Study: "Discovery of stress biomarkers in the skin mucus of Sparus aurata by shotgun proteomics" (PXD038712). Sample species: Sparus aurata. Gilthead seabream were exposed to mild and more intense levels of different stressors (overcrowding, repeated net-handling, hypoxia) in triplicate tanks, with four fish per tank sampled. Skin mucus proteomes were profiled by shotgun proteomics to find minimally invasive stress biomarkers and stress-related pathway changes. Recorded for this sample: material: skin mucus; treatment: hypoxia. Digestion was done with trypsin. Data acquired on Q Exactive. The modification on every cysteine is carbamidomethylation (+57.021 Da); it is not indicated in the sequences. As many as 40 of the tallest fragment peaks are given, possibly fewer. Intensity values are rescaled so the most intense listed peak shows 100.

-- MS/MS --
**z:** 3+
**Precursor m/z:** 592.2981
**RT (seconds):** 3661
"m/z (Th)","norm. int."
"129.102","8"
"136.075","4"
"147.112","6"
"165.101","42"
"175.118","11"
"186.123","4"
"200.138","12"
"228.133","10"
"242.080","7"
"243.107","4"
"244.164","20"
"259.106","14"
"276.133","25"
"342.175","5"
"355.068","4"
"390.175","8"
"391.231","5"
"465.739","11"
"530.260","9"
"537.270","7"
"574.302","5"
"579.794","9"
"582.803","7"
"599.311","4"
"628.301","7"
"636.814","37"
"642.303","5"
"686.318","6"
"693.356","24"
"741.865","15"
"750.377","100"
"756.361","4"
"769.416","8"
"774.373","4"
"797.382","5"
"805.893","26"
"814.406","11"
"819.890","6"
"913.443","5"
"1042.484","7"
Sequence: FQNINVENIEENRR
How sure: near certain, 99%
Alternatives: -
PTMs: none
Chemical formula: C74H119N25O26
Monoisotopic mass: 1773.8758 Da
Error: -1.9 ppm
Source protein: Fructose-bisphosphate aldolase B (aldob, P53447)
Location: 44-57
Taxon: Sparus aurata
Order not fixed by the main ion series: N8-E10, E11-R13
Peak identities: 175.118 y1, 574.302 y4, 465.739 y7(2+), 530.260 y8(2+), 579.794 y9(2+), 636.814 y10(2+), 693.356 y11(2+), 750.377 y12(2+), 814.406 y13(2+), 276.133 b2, 390.175 b3, 686.318 y5-17, 913.443 y7-17, 1042.484 y8-17, 628.301 y10-17(2+), 741.865 y12-17(2+), 805.893 y13-17(2+), 259.106 b2-17, 200.138 internal NI-28, 228.133 internal NI, 243.107 internal QN, 342.175 internal NIN